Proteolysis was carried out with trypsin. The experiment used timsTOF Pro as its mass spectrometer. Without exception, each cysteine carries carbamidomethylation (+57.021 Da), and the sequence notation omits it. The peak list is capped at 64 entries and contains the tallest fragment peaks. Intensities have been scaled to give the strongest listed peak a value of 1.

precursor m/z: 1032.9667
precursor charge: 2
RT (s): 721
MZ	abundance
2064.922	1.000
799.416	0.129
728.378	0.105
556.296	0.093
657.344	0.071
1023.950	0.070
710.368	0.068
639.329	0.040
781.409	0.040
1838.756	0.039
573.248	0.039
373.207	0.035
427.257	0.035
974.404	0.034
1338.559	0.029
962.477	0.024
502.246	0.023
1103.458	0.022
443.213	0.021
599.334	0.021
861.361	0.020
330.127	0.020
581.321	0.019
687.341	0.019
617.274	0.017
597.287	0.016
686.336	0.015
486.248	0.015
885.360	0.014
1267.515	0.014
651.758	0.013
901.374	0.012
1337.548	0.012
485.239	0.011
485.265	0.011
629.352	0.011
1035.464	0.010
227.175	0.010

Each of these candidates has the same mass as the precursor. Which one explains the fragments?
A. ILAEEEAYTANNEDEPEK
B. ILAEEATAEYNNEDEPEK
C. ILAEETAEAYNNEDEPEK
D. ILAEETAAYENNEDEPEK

D.

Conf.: 99%
Fragment ions:
227.175: b2
330.127: int(AEE)
373.207: y3
427.257: b4
443.213: int(LAEE)
502.246: y4
556.296: b5
617.274: y5
629.352: a6
639.329: b6-H2O
657.344: b6
710.368: b7-H2O
728.378: b7
781.409: b8-H2O
799.416: b8
962.477: b9
974.404: y8
1023.950: precursor-H2O 2+
1103.458: y9
1337.548: y11
1838.756: y16
2064.922: precursor